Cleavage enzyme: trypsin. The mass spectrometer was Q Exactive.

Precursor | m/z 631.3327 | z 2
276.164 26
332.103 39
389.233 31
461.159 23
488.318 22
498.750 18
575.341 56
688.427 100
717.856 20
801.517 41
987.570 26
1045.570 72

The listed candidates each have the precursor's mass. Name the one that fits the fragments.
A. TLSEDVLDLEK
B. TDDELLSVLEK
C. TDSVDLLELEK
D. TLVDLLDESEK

Answer B: TDDELLSVLEK. The b and y ion matches total 1 for A, 7 for B, 2 for C and 0 for D.

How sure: very high
Identified fragments: 332.10 (b3), 389.23 (y3), 461.16 (b4), 575.34 (y5), 688.43 (y6), 801.52 (y7), 1045.57 (y9)